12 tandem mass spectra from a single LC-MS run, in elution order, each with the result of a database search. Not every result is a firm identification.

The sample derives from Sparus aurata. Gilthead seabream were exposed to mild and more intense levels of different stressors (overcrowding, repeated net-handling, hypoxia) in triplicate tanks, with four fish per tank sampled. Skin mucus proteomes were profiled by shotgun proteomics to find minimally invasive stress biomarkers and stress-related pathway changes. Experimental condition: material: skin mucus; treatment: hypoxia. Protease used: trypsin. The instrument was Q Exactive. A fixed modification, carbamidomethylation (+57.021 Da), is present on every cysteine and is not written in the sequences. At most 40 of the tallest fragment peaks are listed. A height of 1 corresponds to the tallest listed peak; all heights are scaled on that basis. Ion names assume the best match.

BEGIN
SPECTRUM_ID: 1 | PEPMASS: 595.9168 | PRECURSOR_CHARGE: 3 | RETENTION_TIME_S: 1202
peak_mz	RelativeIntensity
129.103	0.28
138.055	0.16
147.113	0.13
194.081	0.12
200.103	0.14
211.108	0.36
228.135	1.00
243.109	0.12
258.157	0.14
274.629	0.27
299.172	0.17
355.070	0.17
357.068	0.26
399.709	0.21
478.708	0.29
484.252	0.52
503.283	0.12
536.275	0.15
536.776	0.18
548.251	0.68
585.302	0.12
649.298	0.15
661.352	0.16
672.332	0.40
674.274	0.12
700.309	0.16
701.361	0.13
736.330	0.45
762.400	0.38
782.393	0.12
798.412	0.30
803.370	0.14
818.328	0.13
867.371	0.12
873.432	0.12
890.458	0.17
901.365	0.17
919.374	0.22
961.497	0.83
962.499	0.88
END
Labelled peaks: 548.251 y(4), 484.252 y(4)-CH4SO, 736.330 y(6), 672.332 y(6)-CH4SO, 274.629 y(4)++, 919.374 b(9), 901.365 b(9)-H2O, 649.298 y(5), 803.370 y(7)-CH4SO, 258.157 y(2)-CH4SO, 818.328 b(8), 674.274 b(6), 585.302 y(5)-CH4SO, 867.371 y(7)
Possible sequences:
  KNDSDNSGTMSTPEM[Oxidation]R (prob. 0.90)
Observed mass: 1784.729 Da

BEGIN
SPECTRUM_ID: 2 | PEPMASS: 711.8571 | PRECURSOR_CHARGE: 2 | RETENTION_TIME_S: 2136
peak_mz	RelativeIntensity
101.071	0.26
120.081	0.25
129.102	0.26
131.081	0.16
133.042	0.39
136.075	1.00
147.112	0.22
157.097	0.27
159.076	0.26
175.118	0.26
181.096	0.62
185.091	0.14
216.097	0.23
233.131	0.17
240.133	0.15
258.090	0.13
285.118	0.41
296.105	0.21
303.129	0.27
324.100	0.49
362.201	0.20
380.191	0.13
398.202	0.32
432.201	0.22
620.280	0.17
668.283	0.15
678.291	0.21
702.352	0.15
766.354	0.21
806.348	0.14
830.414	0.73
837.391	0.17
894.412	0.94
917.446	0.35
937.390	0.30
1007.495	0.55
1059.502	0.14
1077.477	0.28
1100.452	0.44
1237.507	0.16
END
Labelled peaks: 894.412 y(9), 1007.495 y(10), 285.118 b(4)-H2O, 398.202 b(5)-H2O, 303.129 b(4), 129.102 y(1)-H2O, 159.076 b(2), 216.097 b(3), 147.112 y(1), 766.354 y(7), 362.201 y(3), 837.391 y(8), 131.081 a(2)
Possible sequences:
  SAGSILGASSTETNK (prob. 0.99)
Observed mass: 1421.700 Da
Probable second peptide in the scan: YCYMQSEEDAK (2+), giving 324.100 b(2), 678.291 y(6), 806.348 y(7), 937.390 y(8), 1100.452 y(9)

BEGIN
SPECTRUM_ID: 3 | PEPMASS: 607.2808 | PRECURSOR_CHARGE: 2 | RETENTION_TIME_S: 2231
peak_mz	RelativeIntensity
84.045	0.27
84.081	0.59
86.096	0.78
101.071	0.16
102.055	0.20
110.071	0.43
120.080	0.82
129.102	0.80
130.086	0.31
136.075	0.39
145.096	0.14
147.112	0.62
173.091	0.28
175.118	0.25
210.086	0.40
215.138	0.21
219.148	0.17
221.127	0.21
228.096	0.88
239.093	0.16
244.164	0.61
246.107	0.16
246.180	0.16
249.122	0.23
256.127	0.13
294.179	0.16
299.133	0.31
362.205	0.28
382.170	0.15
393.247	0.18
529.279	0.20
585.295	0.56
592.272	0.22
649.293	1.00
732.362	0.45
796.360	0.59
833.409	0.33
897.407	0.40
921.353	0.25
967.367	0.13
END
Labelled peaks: 649.293 y(7), 228.096 b(3)-H2O, 120.080 imm F, 129.102 y(1)-H2O, 147.112 y(1), 244.164 y(2), 796.360 y(8), 84.081 imm K-NH3, 585.295 y(7)-CH4SO, 732.362 y(8)-CH4SO, 897.407 y(9), 833.409 y(9)-CH4SO, 299.133 b(4)-H2O, 130.086 y(1)-NH3, 173.091 int. TA, 249.122 int. TF, 592.272 y(6), 221.127 int. TF-CO, 246.107 b(3), 145.096 int. TA-CO
Possible sequences:
  GSTATFGGGSM[Oxidation]PK (prob. 0.99)
Observed mass: 1212.547 Da

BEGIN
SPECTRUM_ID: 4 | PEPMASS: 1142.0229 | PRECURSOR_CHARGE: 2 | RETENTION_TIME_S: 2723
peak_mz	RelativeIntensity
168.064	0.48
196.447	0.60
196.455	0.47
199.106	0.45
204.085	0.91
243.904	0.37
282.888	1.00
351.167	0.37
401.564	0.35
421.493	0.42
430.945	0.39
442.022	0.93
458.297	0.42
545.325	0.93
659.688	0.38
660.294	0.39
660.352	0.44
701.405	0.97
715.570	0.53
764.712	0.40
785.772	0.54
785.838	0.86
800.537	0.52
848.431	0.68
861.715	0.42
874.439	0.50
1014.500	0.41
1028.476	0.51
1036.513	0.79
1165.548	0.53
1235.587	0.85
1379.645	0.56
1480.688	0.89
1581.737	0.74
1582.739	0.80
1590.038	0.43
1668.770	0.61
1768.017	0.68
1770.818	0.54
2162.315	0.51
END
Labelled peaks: 545.325 y(5), 1480.688 y(14), 1582.739 y(15) M+1, 1036.513 y(10), 1581.737 y(15), 848.431 y(8), 1668.770 y(16), 1379.645 y(13), 1165.548 y(11), 660.352 y(6), 458.297 y(4)
Possible sequences:
  NNPTSTSTTDVESTTSDSPTIK (prob. 0.90)
Observed mass: 2282.031 Da

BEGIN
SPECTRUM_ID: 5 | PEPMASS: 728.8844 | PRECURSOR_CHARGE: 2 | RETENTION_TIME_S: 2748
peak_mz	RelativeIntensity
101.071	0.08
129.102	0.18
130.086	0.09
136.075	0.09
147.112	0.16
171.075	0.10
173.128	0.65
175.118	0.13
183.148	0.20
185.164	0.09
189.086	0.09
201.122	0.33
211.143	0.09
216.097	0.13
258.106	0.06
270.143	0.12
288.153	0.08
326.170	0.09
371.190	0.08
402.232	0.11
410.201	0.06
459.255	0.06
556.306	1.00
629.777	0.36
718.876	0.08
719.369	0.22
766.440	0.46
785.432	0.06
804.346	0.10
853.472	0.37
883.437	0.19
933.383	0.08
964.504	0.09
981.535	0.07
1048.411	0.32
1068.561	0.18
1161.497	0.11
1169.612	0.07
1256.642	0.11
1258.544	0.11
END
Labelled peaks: 556.306 y(6), 173.128 a(2), 766.440 y(8), 853.472 y(9), 201.122 b(2), 183.148 int. PL-CO, 129.102 y(1)-H2O, 1068.561 y(11), 147.112 y(1), 216.097 int. SQ, 270.143 b(3)-H2O, 1256.642 y(13), 402.232 y(4), 171.075 int. ST-H2O, 189.086 int. ST, 964.504 y(10)-NH3, 130.086 y(1)-NH3, 211.143 int. PL, 288.153 b(3), 101.071 imm Q, 371.190 b(4)-H2O, 1169.612 y(12), 981.535 y(10), 459.255 y(5), 410.201 int. PGPSA
Possible sequences:
  SLSTSQSPLPGPSAK (prob. 0.99)
Observed mass: 1455.754 Da

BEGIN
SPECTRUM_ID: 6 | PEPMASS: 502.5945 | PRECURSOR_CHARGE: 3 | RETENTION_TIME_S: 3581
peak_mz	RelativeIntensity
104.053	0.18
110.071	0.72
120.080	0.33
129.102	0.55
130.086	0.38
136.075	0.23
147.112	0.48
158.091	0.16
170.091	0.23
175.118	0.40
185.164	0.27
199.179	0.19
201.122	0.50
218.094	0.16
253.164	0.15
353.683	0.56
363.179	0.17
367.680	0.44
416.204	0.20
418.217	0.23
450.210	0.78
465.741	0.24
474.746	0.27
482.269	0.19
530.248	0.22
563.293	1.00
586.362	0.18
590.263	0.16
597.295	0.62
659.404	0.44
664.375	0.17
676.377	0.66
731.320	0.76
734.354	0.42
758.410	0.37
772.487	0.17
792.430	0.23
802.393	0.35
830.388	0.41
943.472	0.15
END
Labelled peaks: 563.293 y(5), 450.210 y(4), 731.320 b(6), 676.377 y(6), 830.388 b(7), 175.118 y(1), 802.393 a(7), 530.248 b(4), 416.204 b(3), 104.053 imm M, 363.179 y(3), 158.091 y(1)-NH3, 943.472 b(8)
Possible sequences:
  RMQNSNVLISGMR (prob. 0.99)
Observed mass: 1504.762 Da
Probable second peptide in the scan: IRPDDHITIQGLK (3+), giving 147.112 y(1), 482.269 b(4), 597.295 b(5), 659.404 y(6), 734.354 b(6), 772.487 y(7)

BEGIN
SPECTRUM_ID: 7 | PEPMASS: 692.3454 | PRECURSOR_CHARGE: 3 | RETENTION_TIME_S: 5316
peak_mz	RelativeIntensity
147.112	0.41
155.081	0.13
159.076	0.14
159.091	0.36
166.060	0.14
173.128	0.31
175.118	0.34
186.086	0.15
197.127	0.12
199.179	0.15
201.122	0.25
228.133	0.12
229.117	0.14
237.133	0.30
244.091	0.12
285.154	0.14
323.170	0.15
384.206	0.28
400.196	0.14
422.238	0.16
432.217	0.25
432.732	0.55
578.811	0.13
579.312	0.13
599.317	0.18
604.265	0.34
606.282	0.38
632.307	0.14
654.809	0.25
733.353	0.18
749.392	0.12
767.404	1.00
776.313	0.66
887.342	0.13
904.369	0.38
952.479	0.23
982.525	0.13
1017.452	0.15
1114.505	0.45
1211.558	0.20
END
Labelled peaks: 767.404 b(8), 776.313 y(7), 1114.505 y(10), 606.282 y(11)++, 904.369 y(8), 604.265 y(5), 175.118 y(1), 432.217 y(3), 654.809 y(12)++, 1211.558 y(11), 599.317 b(6), 1017.452 y(9), 323.170 int. PGPA, 186.086 int. QG, 887.342 y(8)-NH3, 155.081 int. PG, 749.392 b(8)-H2O, 244.091 int. DQ, 197.127 b(2)
Possible sequences:
  VPFTPGPAPPPLQGDGDQER (prob. 0.99)
Observed mass: 2074.014 Da

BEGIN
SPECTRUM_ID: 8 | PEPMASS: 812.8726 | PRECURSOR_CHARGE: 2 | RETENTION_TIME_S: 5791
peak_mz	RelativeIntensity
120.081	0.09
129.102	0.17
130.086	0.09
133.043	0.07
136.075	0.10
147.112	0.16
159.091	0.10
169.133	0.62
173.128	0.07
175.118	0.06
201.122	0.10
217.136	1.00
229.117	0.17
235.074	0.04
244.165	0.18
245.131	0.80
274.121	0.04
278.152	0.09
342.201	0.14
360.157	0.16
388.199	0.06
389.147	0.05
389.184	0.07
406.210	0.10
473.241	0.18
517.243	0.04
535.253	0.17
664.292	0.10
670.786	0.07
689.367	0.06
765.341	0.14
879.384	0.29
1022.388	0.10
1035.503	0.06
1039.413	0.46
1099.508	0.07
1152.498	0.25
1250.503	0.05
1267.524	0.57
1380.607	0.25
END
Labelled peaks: 217.136 a(2), 245.131 b(2), 1267.524 y(10), 1039.413 y(8), 879.384 y(7), 1380.607 y(11), 1152.498 y(9), 473.241 b(4), 535.253 y(4), 129.102 y(1)-H2O, 229.117 int. ID, 360.157 int. MID, 147.112 y(1), 342.201 int. IDL, 765.341 y(6), 664.292 y(5), 406.210 y(3), 201.122 int. ID-CO, 1022.388 y(8)-NH3, 278.152 y(2), 130.086 y(1)-NH3, 389.184 y(3)-NH3, 133.043 imm C(cam), 388.199 y(3)-H2O, 1250.503 y(10)-NH3, 389.147 int. DLC, 517.243 y(4)-H2O, 274.121 int. LC
Possible sequences:
  LMIDLCNTEEQMK (prob. 0.99)
Observed mass: 1623.731 Da

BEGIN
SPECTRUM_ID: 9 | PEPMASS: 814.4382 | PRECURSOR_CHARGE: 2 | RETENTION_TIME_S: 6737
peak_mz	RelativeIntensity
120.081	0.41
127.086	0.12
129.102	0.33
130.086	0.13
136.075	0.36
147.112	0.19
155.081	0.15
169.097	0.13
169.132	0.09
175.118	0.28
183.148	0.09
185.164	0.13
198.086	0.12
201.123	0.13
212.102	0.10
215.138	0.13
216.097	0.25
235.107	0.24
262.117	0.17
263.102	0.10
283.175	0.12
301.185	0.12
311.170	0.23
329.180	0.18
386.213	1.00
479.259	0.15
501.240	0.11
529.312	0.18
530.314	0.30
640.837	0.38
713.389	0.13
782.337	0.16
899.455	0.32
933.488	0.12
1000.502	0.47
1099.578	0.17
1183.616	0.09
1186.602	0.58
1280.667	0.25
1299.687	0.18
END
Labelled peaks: 386.213 y(3), 1186.602 y(11), 1000.502 y(9), 899.455 y(8), 175.118 y(1), 216.097 b(3), 311.170 b(4)-H2O, 329.180 b(4), 1299.687 y(12), 1099.578 y(10), 215.138 int. TL, 201.123 int. LS, 713.389 y(6), 301.185 a(4), 198.086 b(3)-H2O, 501.240 y(4), 212.102 int. PN
Possible sequences:
  GGTLLSVTGEVIDPNR (prob. 0.99)
Observed mass: 1626.862 Da

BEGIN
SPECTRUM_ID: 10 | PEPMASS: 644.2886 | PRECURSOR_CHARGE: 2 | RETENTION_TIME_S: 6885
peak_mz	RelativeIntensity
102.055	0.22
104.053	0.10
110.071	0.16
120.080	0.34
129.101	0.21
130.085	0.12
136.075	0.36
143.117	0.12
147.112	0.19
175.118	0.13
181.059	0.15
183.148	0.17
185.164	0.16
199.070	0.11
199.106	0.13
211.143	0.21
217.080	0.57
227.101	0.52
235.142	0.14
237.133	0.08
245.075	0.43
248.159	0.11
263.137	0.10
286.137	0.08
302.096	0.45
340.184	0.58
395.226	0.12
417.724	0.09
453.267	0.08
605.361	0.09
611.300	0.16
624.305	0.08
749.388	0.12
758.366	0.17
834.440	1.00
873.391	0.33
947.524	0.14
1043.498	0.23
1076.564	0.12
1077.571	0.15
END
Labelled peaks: 217.080 a(2), 302.096 b(3), 245.075 b(2), 120.080 imm F, 873.391 y(7), 1043.498 y(9), 102.055 imm E, 129.101 y(1)-H2O, 147.112 y(1), 758.366 y(6), 611.300 y(5), 395.226 y(3), 130.085 y(1)-NH3, 248.159 y(2), 286.137 int. GLD
Possible sequences:
  DEGLDFSEFTK (prob. 0.99)
Observed mass: 1286.563 Da
Probable second peptide in the scan: LPELPITNFSR (2+), giving 175.118 y(1), 211.143 b(2), 340.184 b(3), 453.267 b(4), 624.305 y(5), 834.440 y(7), 947.524 y(8), 1076.564 y(9)

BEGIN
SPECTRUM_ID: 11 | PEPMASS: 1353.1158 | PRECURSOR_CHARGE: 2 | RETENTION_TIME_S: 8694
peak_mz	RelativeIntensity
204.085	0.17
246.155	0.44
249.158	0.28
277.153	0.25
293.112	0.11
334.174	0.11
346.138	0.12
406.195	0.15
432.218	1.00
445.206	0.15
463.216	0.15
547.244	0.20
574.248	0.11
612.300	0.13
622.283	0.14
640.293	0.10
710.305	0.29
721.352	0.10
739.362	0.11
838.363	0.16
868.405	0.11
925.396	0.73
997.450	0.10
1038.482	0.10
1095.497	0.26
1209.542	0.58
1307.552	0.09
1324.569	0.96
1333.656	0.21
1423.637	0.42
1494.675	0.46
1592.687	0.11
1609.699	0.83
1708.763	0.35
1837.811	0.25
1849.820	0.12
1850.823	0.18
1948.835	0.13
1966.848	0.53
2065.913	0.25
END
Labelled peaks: 432.218 y(4), 1324.569 y(12), 1609.699 y(15), 925.396 y(8), 1209.542 y(11), 1966.848 y(18), 1494.675 y(14), 246.155 y(2), 1423.637 y(13), 1708.763 y(16), 710.305 y(6), 249.158 a(2), 1095.497 y(10), 1837.811 y(17), 2065.913 y(19), 277.153 b(2), 547.244 y(5), 1850.823 b(17)-NH3, 838.363 y(7), 463.216 int. ESFV, 406.195 b(3), 622.283 b(5)-H2O, 1948.835 y(18)-H2O, 612.300 a(5), 739.362 b(6), 334.174 int. SFV, 293.112 int. YE, 868.405 b(7), 1038.482 y(9), 997.450 b(8), 640.293 b(5), 721.352 b(6)-H2O, 1307.552 y(12)-NH3
Possible sequences:
  LYESFVEEVDAVDNGISQYDGEAR (prob. 0.99)
Observed mass: 2704.217 Da

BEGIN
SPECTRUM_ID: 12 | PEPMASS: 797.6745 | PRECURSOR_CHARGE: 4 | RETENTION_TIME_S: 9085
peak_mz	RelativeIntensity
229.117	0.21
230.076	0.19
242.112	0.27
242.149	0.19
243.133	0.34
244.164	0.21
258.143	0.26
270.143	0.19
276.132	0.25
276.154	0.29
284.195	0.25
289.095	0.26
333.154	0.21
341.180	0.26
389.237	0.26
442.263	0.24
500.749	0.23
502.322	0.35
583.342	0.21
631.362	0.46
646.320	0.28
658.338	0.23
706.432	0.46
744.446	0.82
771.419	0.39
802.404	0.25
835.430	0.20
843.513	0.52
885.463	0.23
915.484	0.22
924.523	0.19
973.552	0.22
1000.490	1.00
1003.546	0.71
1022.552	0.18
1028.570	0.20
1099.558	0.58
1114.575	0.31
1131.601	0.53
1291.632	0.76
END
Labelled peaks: 802.404 y(7), 276.132 b(2), 915.484 y(8), 333.154 b(3), 1028.570 y(9)
Possible sequences:
  FQGVPTQPGQTSPLLQYFGILLDQGQLNK (prob. 0.55)
Observed mass: 3186.669 Da